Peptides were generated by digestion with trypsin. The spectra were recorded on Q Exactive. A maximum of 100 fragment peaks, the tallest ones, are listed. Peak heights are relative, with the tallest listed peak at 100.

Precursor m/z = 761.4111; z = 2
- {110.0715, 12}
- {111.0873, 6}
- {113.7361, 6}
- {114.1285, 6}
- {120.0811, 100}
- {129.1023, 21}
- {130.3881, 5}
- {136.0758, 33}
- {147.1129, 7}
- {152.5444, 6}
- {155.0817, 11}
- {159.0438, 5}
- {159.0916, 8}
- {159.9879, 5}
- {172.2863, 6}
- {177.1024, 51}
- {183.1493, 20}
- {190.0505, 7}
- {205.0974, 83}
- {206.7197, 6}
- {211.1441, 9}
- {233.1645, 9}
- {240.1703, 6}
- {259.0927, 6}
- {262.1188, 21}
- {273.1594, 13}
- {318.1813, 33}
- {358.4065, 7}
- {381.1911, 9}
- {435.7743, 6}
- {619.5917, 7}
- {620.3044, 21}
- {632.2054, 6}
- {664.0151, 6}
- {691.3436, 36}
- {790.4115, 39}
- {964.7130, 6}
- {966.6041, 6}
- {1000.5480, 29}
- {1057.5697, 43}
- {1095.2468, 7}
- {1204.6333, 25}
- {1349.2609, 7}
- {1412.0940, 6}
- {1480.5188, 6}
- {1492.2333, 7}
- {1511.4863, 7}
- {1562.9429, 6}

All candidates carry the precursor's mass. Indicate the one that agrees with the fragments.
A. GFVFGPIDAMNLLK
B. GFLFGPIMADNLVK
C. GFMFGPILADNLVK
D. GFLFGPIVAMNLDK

Option D, GFLFGPIVAMNLDK. Looking at matched b and y ions, we get 2 for A, 7 for B, 2 for C and 9 for D.

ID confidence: almost certain, 99%
Annotation:
120.0811  imm. F
205.0974  b2
177.1024  a2
1057.5697  y10
790.4115  y7
691.3436  y6
318.1813  b3
1000.5480  y9
1204.6333  y11
129.1023  y1-H2O
620.3044  y5
183.1493  PI-CO internal
155.0817  GP internal
211.1441  PI internal
147.1129  y1